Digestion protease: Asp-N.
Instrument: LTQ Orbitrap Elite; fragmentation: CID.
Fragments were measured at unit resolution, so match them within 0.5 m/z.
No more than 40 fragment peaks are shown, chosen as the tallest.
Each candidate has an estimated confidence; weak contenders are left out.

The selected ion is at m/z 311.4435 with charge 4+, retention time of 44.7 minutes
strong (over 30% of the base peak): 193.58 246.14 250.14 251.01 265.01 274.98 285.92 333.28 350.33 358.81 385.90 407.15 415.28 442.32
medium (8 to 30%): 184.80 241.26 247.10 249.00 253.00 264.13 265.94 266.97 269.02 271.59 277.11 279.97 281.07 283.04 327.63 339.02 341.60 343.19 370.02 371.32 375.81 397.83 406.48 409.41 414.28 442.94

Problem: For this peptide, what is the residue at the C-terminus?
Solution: R, that is, arginine.

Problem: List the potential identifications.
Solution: TKALLKDLNAR
Probability: 99%

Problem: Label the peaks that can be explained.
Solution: 246.14 y2, 358.81 y6++, 442.32 b8++, 415.28 y7++, 385.90 b7++, 264.13 b5++, 414.28 b4

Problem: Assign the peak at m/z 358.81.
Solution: The ion observed at m/z 358.81 is y6++. It represents the last 6 residues (KDLNAR), charge 2+.

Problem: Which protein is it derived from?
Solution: Sulfate adenylyltransferase (sua1, P78937), residues 2 to 12.